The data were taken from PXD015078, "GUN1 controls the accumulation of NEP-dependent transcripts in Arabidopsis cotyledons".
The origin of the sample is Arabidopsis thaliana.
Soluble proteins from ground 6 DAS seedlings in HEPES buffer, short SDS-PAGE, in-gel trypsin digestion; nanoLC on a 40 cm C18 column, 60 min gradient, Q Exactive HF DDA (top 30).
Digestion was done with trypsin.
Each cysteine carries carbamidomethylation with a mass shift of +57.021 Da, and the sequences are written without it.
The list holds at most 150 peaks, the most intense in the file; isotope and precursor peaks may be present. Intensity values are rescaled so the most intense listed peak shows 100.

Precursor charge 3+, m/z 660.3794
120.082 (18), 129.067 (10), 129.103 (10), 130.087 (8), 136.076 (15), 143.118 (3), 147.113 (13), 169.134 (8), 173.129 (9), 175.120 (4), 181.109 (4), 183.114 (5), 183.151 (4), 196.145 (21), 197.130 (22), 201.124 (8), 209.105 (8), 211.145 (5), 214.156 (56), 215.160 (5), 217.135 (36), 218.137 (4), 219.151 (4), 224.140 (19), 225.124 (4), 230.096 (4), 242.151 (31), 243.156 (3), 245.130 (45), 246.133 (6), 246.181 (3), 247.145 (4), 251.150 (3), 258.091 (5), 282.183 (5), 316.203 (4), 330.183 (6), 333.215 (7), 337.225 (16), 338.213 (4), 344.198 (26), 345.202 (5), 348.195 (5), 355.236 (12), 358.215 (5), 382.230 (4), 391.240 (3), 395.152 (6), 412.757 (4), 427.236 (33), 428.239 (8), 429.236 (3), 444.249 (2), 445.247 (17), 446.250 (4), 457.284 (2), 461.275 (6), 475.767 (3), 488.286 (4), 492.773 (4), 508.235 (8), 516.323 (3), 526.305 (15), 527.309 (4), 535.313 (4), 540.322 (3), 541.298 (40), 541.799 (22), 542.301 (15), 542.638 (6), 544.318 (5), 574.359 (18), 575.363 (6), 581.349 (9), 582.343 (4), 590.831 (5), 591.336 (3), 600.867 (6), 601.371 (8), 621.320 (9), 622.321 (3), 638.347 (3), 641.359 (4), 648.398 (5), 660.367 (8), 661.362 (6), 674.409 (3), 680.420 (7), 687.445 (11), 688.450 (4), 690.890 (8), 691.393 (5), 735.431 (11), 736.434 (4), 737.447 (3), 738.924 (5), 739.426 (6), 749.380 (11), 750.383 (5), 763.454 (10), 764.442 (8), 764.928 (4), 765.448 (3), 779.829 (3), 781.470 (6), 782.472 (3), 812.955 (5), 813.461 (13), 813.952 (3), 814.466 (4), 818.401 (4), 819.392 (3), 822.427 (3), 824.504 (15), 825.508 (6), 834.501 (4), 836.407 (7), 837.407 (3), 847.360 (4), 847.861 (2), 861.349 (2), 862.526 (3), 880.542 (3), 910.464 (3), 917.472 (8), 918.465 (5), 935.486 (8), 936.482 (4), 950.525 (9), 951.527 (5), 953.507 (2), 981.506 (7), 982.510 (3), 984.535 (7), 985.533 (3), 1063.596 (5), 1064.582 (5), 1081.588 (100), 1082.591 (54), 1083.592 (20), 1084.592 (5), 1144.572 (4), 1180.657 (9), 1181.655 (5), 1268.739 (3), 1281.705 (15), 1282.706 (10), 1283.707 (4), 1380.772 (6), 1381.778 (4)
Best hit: QILPFVTVPCHILQSVK
Estimated probability: 99%
Molecular formula: C92H151N23O23S
Theoretical neutral mass: 1978.1074 Da
Explained intensity: 71%
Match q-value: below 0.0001
Precursor neutral mass: 1978.116 Da
Order not shown by the fragments: Q1-I2, P4-F5
Annotated peaks:
m/z 120.08: immonium F
m/z 129.10: y(1)-H2O
m/z 130.09: y(1)-NH3
m/z 147.11: y(1)
m/z 169.13: int. VP-CO
m/z 173.13: int. VT-CO
m/z 183.11: int. VT-H2O
m/z 183.15: int. LP-CO
m/z 197.13: int. VP
m/z 201.12: int. VT
m/z 211.15: int. LP
m/z 214.16: a(2)
m/z 215.16: a(2)+i
m/z 217.14: int. PF-CO
m/z 218.14: int. PF-CO+i
m/z 219.15: int. FV-CO
m/z 224.14: b(2)-H2O
m/z 225.12: b(2)-NH3
m/z 230.10: int. PC-CO
m/z 242.15: b(2)
m/z 243.16: b(2)+i
m/z 245.13: int. PF
m/z 246.13: int. PF+i
m/z 246.18: y(2)
m/z 247.15: int. FV
m/z 251.15: int. HI
m/z 258.09: int. PC
m/z 330.18: int. FVT-H2O
m/z 333.22: y(3)
m/z 337.23: b(3)-H2O
m/z 338.21: b(3)-NH3
m/z 344.20: int. PFV
m/z 345.20: int. PFV+i
m/z 348.20: int. FVT
m/z 355.24: b(3)
m/z 358.22: int. LPF
m/z 395.15: int. PCH
m/z 412.76: y(7)(2+)
m/z 444.25: y(4)-NH3
m/z 445.25: int. PFVT
m/z 446.25: int. PFVT+i
m/z 457.28: int. LPFV
m/z 461.28: y(4)
m/z 492.77: y(8)(2+)
m/z 508.24: int. PCHI
m/z 541.30: y(9)(2+)
m/z 541.80: y(9)(2+)+i
m/z 542.30: y(14)(3+)
m/z 542.64: y(14)(3+)+i
m/z 544.32: int. PFVTV
m/z 574.36: y(5)
m/z 575.36: y(5)+i
m/z 581.35: b(5)-H2O
m/z 590.83: y(10)(2+)
m/z 591.34: y(10)(2+)+i
m/z 621.32: int. PCHIL
m/z 622.32: int. PCHIL+i
m/z 641.36: y(11)(2+)
m/z 680.42: b(6)-H2O
m/z 687.45: y(6)
m/z 688.45: y(6)+i
m/z 690.89: y(12)(2+)
m/z 691.39: y(12)(2+)+i
m/z 749.38: int. PCHILQ
m/z 750.38: int. PCHILQ+i
m/z 781.47: b(7)-H2O
m/z 782.47: b(7)-H2O+i
m/z 812.96: y(14)(2+)
m/z 824.50: y(7)
m/z 825.51: y(7)+i
m/z 880.54: b(8)-H2O
m/z 984.54: y(8)
m/z 985.53: y(8)+i
m/z 1081.59: y(9)
m/z 1082.59: y(9)+i
m/z 1083.59: y(9)+2i
m/z 1084.59: y(9)+3i
m/z 1180.66: y(10)
m/z 1181.66: y(10)+i
m/z 1281.71: y(11)
m/z 1282.71: y(11)+i
m/z 1283.71: y(11)+2i
m/z 1380.77: y(12)
m/z 1381.78: y(12)+i